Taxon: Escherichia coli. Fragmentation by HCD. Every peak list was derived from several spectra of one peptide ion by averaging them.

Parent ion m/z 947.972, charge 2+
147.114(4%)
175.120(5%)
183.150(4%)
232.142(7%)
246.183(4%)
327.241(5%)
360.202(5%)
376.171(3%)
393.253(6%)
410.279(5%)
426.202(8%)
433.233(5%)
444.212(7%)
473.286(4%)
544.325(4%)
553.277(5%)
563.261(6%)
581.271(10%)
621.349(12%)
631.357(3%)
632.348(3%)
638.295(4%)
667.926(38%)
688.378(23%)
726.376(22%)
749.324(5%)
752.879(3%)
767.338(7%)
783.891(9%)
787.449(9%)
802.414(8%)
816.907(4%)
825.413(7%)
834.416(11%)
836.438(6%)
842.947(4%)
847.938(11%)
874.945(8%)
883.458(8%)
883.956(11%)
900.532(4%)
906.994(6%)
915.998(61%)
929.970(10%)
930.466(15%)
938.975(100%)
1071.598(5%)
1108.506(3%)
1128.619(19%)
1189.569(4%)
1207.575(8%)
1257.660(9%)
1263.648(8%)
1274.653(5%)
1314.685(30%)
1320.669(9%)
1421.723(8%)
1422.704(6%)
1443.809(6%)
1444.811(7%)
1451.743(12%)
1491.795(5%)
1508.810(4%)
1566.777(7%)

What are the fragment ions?
175.120 [y1]; 232.142 [y2]; 360.202 [y3]; 426.202 [b4-H2O]; 444.212 [b4]; 473.286 [y4]; 544.325 [y5]; 553.277 [a5]; 563.261 [b5-H2O]; 581.271 [b5]; 631.357 [y6]; 638.295 [b6]; 688.378 [y7]; 726.376 [y15²⁺]; 749.324 [b7-H2O]; 767.338 [b7]; 783.891 [y16²⁺]; 787.449 [y8]; 847.938 [y17²⁺]; 874.945 [y18-NH3²⁺]; 883.458 [y18²⁺]; 883.956 [y18²⁺ M+1]; 900.532 [y9]; 938.975 [p-H2O²⁺]; 1071.598 [y11]; 1108.506 [b11]; 1128.619 [y12]; 1189.569 [b12-H2O]; 1207.575 [b12]; 1257.660 [y13]; 1314.685 [y14]; 1451.743 [y15]; 1566.777 [y16]

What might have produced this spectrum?
  EAKDHGEGGNLVGSALQGR	99%

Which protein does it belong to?
Orotate phosphoribosyltransferase (pyrE, P0A7E3), residues 101 to 119.

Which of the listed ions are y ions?
y1, y2, y3, y4, y5, y6, y7, y8, y9, y11, y12, y13, y14, y15, y16, y17 and y18.

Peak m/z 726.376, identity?
The m/z 726.376 peak is y15²⁺, meaning the last 15 residues (HGEGGNLVGSALQGR), charge 2+.

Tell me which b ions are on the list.
b4, b5, b6, b7, b11 and b12.